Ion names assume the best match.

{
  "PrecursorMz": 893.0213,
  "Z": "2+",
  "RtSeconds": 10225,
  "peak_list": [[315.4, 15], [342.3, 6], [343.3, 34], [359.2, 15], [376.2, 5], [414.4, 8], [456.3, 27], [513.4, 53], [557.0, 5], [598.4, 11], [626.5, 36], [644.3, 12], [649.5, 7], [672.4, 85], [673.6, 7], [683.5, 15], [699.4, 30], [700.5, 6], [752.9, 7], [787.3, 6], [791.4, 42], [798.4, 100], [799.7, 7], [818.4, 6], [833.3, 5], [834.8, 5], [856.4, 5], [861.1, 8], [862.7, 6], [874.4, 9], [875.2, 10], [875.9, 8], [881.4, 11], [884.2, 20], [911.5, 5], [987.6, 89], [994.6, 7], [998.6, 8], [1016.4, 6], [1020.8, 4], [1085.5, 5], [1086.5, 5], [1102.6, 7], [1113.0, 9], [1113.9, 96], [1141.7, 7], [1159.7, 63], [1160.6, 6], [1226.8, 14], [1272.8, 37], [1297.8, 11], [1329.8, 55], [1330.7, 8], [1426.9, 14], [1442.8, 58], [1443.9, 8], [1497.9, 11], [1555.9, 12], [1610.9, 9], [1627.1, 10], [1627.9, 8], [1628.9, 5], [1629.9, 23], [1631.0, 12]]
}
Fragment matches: {"359.2": "y3+", "672.4": "y6+", "874.4": "y8+", "987.6": "y9+", "1102.6": "y10+", "1159.7": "y11+", "1272.8": "y12+", "1329.8": "y13+", "1442.8": "y14+", "343.3": "b1+", "456.3": "b2+", "513.4": "b3+", "626.5": "b4+", "683.5": "b5+", "798.4": "b6+", "911.5": "b7+", "998.6": "b8+", "1113.9": "b9+", "1226.8": "b10+", "1297.8": "b11+", "1426.9": "b12+", "1497.9": "b13+", "1610.9": "b14+", "342.3": "y3-NH3+", "856.4": "y8-H2O+", "1141.7": "y11-H2O+", "315.4": "a1+", "598.4": "a4+", "884.2": "prec-H2O++", "673.6": "y6+ isotope", "1160.6": "y11+ isotope", "1330.7": "y13+ isotope", "1443.9": "y14+ isotope"}
Candidate: (tmt)-LLGIGDLSDLAEALR
Confidence: 0.99
Mods: a TMT 6/10/11-plex tag on the N-terminus
Chemical formula: C76[13C]4H138N19[15N]O25
Bonds covered: 14 of 14
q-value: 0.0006
Neutral mass: 1784.028 Da
Stretches of unproven order: none

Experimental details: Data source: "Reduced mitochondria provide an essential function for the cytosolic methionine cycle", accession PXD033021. The specimen is from Paratrimastix pyriformis. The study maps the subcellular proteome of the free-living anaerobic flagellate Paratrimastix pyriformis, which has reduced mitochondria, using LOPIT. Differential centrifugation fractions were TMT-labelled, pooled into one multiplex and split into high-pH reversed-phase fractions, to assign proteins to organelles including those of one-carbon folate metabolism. Conditions of this sample: material: cells; tmt channels: differential centrifugation subcellular fractions (LOPIT). The peptides come from proteins digested with trypsin. Mass spectrometer: Orbitrap Fusion. Fragmentation method: CID. Fragment masses are of low resolution, good to about 0.5 m/z.